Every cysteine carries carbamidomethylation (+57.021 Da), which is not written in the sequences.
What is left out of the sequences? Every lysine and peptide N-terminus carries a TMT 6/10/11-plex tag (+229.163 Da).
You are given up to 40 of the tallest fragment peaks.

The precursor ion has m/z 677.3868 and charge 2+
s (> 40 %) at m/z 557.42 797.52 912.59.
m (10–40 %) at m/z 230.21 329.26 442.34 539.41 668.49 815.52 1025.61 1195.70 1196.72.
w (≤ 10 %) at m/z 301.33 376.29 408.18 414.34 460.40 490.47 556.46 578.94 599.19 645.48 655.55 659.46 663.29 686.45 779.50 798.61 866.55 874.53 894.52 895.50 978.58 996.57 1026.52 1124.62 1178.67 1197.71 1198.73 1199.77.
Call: VIN[Deamidated]EEYK, 0.99
Modifications: deamidation on N3; Error: -0.2 ppm; Cleavages seen: 6 of 6; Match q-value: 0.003; Order taken from the database: none
Assignments: 301.33 -> a1, 329.26 -> b1, 376.29 -> y1, 414.34 -> a2, 442.34 -> b2, 539.41 -> y2 or b3-H2O, 557.42 -> b3, 686.45 -> b4, 779.50 -> y4-H2O, 797.52 -> y4, 815.52 -> b5, 894.52 -> y5-H2O, 895.50 -> y5-NH3, 912.59 -> y5, 978.58 -> b6, 1025.61 -> y6, 1026.52 -> y6 M+1

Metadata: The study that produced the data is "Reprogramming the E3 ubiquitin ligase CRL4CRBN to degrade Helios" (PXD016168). The biological source of the sample is Homo sapiens. The sample: run type: fraction series; strain: Jurkat; material: cells; health: T-cell acute lymphoblastic leukemia cell line; time: 4 hours; tmt channels: vehicle (DMSO) x3, ALV1 1 µM, ALV2 1 µM; fraction: 12. enzyme=trypsin. Setup: Orbitrap Fusion Lumos, CID. Fragment tolerance: 0.5 m/z.